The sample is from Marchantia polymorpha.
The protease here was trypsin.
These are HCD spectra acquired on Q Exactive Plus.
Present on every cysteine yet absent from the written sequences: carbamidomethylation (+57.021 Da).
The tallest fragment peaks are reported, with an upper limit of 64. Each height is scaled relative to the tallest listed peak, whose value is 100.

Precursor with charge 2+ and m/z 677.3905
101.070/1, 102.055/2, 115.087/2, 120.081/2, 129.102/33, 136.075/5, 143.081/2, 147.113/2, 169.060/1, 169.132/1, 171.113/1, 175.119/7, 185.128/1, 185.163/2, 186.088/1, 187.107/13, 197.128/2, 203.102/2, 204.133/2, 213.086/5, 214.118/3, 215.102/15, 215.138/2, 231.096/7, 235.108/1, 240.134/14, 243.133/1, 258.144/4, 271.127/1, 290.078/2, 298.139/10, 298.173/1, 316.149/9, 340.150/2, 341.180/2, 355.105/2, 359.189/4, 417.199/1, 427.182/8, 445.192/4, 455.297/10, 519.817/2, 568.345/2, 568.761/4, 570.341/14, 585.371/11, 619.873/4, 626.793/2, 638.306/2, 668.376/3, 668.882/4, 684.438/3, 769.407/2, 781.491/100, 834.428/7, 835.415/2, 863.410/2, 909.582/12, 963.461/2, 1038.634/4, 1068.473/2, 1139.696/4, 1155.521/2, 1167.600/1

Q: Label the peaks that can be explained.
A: 175.119 (y(1) +R), 585.371 (y(5)), 684.438 (y(6) +V), 781.491 (y(7) +P), 909.582 (y(8) +K), 455.297 (y(8)^2), 1038.634 (y(9) +E), 519.817 (y(9)^2), 570.341 (y(10)^2 +T), 619.873 (y(11)^2 +V), 215.102 (b(2) +DV), 316.149 (b(3) +T), 445.192 (b(4) +E), 769.407 (b(7) +KPV), 568.345 (y(5)-NH3), 298.139 (b(3)-H2O), 427.182 (b(4)-H2O), 187.107 (a(2)), 417.199 (a(4)), 668.882 (prec-NH3^2), 169.132 (int PV-CO), 197.128 (int PV), 203.102 (int TE-CO), 213.086 (int TE-H2O), 231.096 (int TE), 240.134 (int EK-H2O), 258.144 (int EK), 298.173 (int PSL), 341.180 (int TEK-H2O), 359.189 (int TEK), 102.055 (Imm-E)

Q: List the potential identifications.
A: DVTEKPVPSLLR, very strong

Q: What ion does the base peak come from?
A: For m/z 781.491, the assignment is y(7): the last 7 residues (PVPSLLR), charge 1+.

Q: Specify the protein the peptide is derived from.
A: Peptidase M1 leukotriene A4 hydrolase/aminopeptidase C-terminal domain-containing protein (AXG93_3102s1340, A0A176W8A8), residues 700 to 711.

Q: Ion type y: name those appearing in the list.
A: y1, y5, y6, y7, y8, y9, y10 and y11.